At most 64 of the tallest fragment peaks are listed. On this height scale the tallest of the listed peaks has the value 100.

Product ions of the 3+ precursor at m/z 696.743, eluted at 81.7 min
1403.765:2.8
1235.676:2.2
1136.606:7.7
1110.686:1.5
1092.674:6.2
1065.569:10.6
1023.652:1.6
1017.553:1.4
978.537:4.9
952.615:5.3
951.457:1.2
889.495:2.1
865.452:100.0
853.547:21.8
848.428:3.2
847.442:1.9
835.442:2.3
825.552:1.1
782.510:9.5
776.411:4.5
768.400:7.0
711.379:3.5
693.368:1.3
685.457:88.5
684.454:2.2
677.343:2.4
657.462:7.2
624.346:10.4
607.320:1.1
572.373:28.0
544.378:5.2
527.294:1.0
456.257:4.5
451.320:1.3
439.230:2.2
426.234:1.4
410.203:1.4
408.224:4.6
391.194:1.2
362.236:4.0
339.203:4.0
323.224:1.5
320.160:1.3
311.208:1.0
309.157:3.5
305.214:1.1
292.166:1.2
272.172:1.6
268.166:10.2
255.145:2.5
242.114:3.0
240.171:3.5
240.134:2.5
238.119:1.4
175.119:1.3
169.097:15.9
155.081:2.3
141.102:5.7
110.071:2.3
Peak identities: y1 +R = 175.119; y2 +P = 272.172; y4 +PS = 456.257; y5 +A = 527.294; y6 +P = 624.346; y7 +S = 711.379; y8 +G = 768.400; y9 +P = 865.452; y10 +L = 978.537; y11 +S = 1065.569; y12 +A = 1136.606; y13 +V = 1235.676; y15 +PA = 1403.765; b1 +[TMTpro]-G = 362.236; b3 +PI = 572.373; b4 +I = 685.457; b5 +P = 782.510; b6 +A = 853.547; b7 +V = 952.615; b8 +A = 1023.652; b9 +S = 1110.686; y2-17 = 255.145; y4-17 = 439.230; y6-17 = 607.320; y7-18 = 693.368; y9-18 = 847.442; y9-17 = 848.428; b9-18 = 1092.674; a3 = 544.378; a4 = 657.462; a6 = 825.552; int PA-28 = 141.102; int PG = 155.081; int PA = 169.097; int PGS = 242.114; int PAV = 268.166; int PAVA = 339.203; int PGSPA = 410.203; int PAVAS = 426.234; tag ion = 305.214
Best hit: [TMTpro]-GPIIPAVASLPGSPAPSPR
ID confidence: 0.99
Modified residues: a TMTpro tag on the N-terminus
Chemical formula: C89[13C]7H159N23[15N]2O26
Calculated mass: 2087.2064 Da
Intensity explained: 90%
Order not fixed by the main ion series: P2-I3, P16-S17

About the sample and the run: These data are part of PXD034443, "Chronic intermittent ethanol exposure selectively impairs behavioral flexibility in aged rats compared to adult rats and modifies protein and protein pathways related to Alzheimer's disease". Sample source (organism): Rattus norvegicus. Conditions of this sample: material: hippocampus; time: young adult (8 weeks old at start); tmt mix: ethanol gavage and water gavage rats; fraction: 16. Proteolysis was carried out with trypsin. These spectra were measured on Q Exactive HF.